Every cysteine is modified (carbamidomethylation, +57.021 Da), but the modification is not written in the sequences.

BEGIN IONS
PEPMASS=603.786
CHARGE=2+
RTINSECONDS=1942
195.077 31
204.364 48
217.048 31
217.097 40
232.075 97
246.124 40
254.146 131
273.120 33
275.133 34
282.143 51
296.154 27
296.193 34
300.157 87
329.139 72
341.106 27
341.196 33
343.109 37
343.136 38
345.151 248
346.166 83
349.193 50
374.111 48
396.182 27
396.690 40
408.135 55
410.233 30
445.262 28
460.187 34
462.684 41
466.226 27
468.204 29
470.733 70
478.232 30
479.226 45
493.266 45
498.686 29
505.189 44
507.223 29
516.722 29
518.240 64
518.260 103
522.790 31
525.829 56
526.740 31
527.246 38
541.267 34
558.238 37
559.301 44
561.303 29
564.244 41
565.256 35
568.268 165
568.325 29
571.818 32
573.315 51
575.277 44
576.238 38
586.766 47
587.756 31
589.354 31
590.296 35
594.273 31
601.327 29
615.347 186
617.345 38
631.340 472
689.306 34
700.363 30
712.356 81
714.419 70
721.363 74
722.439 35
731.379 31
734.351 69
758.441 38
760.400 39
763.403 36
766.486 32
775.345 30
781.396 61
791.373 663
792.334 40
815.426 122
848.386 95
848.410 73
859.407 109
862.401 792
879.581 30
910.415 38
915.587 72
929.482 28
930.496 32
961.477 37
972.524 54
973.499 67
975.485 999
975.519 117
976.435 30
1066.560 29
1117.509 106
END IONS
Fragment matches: 232.075: b2, 273.120: y2-17, 396.182: y6(2+), 460.187: internal ACLD, 505.189: internal CLAC, 518.260: y4, 568.268: y9(2+), 576.238: b5, 631.340: y5, 689.306: b6, 791.373: y6, 862.401: y7, 975.485: y8, 1117.509: y9-18
First choice: ACLACLDLDR [confident]
Modifications: only the fixed ones
Formula: C48H83N15O17S2
Backbone bonds with an ion: 6 of 9
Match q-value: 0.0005

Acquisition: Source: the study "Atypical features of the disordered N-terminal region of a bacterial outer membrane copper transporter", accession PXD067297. This one is from Caulobacter vibrioides NA1000. Caulobacter vibrioides strains with mutated or truncated PcoB (outer membrane copper transporter) and PcoA were compared by proteomics of periplasmic/outer membrane fractions. The study asks how the PcoB N-terminal domain affects PcoA and PcoB abundance and stability. Periplasmic/OM extraction with Zwittergent, FASP digestion with trypsin or trypsin/Glu-C, nanoElute C18 column, timsTOF Pro PASEF, Mascot search. Sample details: strain: NA1000; medium: PYE. Protease: trypsin. Note that the instrument was timsTOF Pro.